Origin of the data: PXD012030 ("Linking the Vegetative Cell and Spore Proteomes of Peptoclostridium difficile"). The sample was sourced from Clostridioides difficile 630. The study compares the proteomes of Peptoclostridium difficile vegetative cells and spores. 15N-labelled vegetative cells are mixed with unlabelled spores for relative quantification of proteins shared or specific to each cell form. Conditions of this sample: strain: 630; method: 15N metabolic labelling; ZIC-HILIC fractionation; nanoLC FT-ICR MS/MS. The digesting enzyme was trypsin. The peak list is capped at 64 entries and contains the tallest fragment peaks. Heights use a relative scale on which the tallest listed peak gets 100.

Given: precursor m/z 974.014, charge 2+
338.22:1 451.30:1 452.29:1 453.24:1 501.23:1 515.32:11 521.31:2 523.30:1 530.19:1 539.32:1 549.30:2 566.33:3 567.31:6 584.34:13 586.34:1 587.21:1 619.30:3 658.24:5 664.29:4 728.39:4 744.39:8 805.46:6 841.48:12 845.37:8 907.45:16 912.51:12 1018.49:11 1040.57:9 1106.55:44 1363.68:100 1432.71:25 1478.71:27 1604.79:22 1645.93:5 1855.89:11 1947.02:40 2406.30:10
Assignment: KNLLDGSIAQYNDTAVPK
Estimated probability: 50%
Runners-up: KNLLDGSLAQYNDTAVPK 50%
I/L variants: identical fragment masses.
Identified fragments (top candidate): 338.22 b_3-H2O+; 451.30 b_4-H2O+; 452.29 b_4-NH3+; 515.32 y_5+; 566.33 b_5-H2O+; 567.31 b_5-NH3+; 584.34 b_5+; 728.39 b_7+; 744.39 y_7+; 841.48 b_8+; 907.45 y_8+; 912.51 b_9+; 1018.49 y_9-NH3+; 1040.57 b_10+; 1106.55 y_10+; 1363.68 y_13+; 1432.71 b_13+; 1478.71 y_14+; 1604.79 b_15+; 1947.02 p+